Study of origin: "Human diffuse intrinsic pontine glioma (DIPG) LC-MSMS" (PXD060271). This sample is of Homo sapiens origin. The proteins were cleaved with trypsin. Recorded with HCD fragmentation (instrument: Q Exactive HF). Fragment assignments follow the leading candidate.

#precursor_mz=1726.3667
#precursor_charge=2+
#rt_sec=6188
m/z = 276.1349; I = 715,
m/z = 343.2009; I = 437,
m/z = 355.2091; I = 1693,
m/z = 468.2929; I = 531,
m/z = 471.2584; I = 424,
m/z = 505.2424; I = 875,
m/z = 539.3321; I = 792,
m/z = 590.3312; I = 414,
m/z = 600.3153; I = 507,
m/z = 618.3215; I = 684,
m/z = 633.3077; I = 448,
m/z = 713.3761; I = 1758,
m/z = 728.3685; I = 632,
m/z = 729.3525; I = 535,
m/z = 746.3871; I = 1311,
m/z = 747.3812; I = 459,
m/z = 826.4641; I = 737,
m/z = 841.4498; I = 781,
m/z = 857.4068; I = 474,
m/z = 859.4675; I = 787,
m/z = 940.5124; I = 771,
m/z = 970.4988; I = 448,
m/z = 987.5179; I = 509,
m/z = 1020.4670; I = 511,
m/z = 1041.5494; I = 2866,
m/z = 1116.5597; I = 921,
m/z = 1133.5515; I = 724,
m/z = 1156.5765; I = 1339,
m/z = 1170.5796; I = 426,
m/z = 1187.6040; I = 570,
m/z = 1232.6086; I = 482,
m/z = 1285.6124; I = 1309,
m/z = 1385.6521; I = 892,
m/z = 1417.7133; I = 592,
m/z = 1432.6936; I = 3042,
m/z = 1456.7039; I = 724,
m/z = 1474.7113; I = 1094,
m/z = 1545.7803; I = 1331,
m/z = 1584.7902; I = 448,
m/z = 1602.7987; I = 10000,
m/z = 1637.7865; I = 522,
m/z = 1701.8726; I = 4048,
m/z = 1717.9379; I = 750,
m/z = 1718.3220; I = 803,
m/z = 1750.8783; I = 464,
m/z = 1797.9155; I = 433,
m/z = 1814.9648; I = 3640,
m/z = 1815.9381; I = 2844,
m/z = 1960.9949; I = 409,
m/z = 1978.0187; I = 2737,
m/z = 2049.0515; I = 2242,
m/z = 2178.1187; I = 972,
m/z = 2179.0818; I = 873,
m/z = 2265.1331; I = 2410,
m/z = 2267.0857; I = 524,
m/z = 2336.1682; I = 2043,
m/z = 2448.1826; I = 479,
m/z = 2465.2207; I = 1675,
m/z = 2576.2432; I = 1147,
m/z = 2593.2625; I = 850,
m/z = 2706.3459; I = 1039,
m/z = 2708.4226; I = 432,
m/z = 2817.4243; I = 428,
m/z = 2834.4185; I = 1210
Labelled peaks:
355.2091,y(3) +HAK
468.2929,y(4) +I
539.3321,y(5) +A
713.3761,y(6) +C(pam)
826.4641,y(7) +L
940.5124,y(8) +N
1041.5494,y(9) +T
1156.5765,y(10) +D
1285.6124,y(11) +E
1432.6936,y(12) +F
1545.7803,y(13) +L
1602.7987,y(14) +G
1701.8726,y(15) +V
1814.9648,y(16) +L
1978.0187,y(17) +Y
2049.0515,y(18) +A
2178.1187,y(19) +E
2265.1331,y(20) +S
2336.1682,y(21) +A
2465.2207,y(22) +E
2593.2625,y(23) +Q
2706.3459,y(24) +L
2834.4185,y(26) +GA
1417.7133,y(26)++
276.1349,b(2) +FQ
505.2424,b(5) +SAA
618.3215,b(6) +I
746.3871,b(8) +GA
859.4675,b(9) +L
987.5179,b(10) +Q
1116.5597,b(11) +E
1187.6040,b(12) +A
1474.7113,b(15) +SEA
1637.7865,b(16) +Y
1750.8783,b(17) +L
1584.7902,y(14)-H2O
1797.9155,y(16)-NH3
1960.9949,y(17)-NH3
2448.1826,y(22)-NH3
2576.2432,y(23)-NH3
2817.4243,y(26)-NH3
600.3153,b(6)-H2O
728.3685,b(8)-H2O
729.3525,b(8)-NH3
841.4498,b(9)-H2O
970.4988,b(10)-NH3
1170.5796,b(12)-NH3
1385.6521,b(14)-H2O
1456.7039,b(15)-H2O
590.3312,a(6)
343.2009,int. SAAI
What it could be:
- FQSAAIGALQEASEAYLVGLFEDTNLC(pam)AIHAK: 90%
Chemical formula: C154H239N39O49S | Precursor error: +1.7 ppm | Bond coverage: 25 of 31 | From protein: Histone H3.3 (H3-3A, P84243) | Protein positions: 85-116 | Organism: Homo sapiens